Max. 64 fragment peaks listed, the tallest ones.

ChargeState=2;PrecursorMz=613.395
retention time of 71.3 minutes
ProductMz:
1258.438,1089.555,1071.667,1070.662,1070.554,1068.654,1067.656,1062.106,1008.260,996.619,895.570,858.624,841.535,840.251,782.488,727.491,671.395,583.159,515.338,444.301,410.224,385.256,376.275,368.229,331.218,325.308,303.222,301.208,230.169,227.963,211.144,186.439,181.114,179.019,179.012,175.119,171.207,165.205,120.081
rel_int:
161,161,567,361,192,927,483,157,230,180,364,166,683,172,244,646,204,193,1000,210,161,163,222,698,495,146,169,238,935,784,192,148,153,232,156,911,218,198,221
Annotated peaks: 175.12 (y1); 385.26 (y3); 782.49 (y7); 895.57 (y8); 331.22 (b1); 444.30 (b2); 515.34 (b3); 727.49 (b5); 841.54 (b6); 368.23 (y3-NH3); 303.22 (a1); 211.14 (int. PL); 230.17 (cleaved tag)
Best candidate: (tmt)-TLAVLNPLR 99%
Modifications: a TMT 6/10/11-plex tag on the N-terminus; Elemental formula: C53[13C]4H101N14[15N]O14; Calculated monoisotopic mass: 1224.7757 Da; Explained intensity: 49%; Source protein: Protein YIPF (Yip1d1, Q9VK46); Location: 113-121; Organism: Drosophila melanogaster; Neutral mass: 1224.775 Da; Residues the ladder does not order: V4-L5, P7-L8

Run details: The sample under study is from Drosophila melanogaster. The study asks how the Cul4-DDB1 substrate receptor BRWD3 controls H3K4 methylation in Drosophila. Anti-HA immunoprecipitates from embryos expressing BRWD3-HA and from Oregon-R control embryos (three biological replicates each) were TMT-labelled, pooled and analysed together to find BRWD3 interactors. Conditions of this sample: material: embryos; time: 18-24 h after egg laying; extract: anti-HA immunoprecipitation; mixed conditions: BRWD3-HA IP and Oregon-R control IP, 3 replicates each. Proteins were proteolysed with trypsin. The mass spectrometer used was Orbitrap Fusion, with HCD as the fragmentation method.